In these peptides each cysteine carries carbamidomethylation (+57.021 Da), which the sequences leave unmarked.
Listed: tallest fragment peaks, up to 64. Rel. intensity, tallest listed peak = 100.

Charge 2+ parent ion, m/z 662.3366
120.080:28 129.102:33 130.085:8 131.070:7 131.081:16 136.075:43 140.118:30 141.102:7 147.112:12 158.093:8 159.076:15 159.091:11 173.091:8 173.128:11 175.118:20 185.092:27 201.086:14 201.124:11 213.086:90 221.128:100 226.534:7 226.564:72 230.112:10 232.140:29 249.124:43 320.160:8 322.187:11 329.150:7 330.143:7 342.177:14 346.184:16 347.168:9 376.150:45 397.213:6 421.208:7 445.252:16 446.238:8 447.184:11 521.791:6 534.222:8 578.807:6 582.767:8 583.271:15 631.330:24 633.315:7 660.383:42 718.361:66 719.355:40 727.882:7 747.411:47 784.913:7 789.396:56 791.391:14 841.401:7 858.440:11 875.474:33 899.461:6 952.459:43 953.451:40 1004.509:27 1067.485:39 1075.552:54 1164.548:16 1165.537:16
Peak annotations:
175.118,y1 +R
322.187,y2 +F
660.383,y5 +PQI
747.411,y6 +S
875.474,y7 +Q
1004.509,y8 +E
1075.552,y9 +A
249.124,b2 +TF
320.160,b3 +A
158.093,y1-17
858.440,y7-17
221.128,a2
120.080,Imm-F
Leading candidate: TFAEQSPQIFR
Reliability: 0.99
Modified residues: none
Mass error: -2.5 ppm
Explained intensity: 29%
Backbone bonds with an ion: 7 of 10
Neutral mass: 1322.659 Da

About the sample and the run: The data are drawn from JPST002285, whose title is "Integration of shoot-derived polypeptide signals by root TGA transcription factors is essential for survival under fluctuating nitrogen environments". In terms of species, the sample is from Arabidopsis thaliana. The proteins underwent trypsin digestion. Instrument and fragmentation method: Orbitrap Exploris 480, HCD.